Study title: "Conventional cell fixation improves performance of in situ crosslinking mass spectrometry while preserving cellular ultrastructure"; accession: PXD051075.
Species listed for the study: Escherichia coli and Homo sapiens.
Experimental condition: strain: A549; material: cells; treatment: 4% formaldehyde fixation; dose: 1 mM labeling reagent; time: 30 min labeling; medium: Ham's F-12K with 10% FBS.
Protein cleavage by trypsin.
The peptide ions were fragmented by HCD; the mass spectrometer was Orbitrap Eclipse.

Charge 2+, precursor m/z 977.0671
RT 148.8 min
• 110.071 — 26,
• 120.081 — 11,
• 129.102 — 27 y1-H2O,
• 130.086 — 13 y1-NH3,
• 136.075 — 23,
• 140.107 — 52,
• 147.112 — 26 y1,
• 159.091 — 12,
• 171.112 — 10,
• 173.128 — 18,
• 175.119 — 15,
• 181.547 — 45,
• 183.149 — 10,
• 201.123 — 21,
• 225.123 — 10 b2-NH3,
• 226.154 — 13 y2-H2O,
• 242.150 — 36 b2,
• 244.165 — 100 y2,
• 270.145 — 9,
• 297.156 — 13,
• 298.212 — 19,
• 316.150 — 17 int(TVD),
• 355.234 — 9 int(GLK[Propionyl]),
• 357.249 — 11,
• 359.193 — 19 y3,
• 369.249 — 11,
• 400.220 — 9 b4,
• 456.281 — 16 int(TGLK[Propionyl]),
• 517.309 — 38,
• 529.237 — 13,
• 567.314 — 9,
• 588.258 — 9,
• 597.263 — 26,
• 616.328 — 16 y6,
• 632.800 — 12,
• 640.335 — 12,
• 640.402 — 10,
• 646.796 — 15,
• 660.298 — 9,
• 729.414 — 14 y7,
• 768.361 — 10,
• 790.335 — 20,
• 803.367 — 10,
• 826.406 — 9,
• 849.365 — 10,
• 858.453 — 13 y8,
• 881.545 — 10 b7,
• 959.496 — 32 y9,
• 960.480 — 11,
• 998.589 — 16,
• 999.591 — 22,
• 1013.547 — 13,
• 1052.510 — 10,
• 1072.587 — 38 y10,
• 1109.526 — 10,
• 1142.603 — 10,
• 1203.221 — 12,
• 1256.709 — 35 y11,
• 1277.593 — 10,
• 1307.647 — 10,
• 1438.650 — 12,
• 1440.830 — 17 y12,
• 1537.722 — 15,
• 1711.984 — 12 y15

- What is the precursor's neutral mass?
  The calculation (m/z − 1.00728) × 2 returns 1952.120 Da.

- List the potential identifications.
    IQTGLK[Propionyl]K[Propionyl]LTELGTVDPK (prob. 0.90)

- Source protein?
  Ras GTPase-activating-like protein IQGAP1 (IQGAP1, P46940, Homo sapiens), residues 1459 to 1475.

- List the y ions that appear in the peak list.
  y1, y2, y3, y6, y7, y8, y9, y10, y11, y12 and y15.

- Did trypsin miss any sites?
  Missed sites: 0.

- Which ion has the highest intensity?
  m/z 244.165 is labelled y2, which refers to the last 2 residues (PK), charge 1+.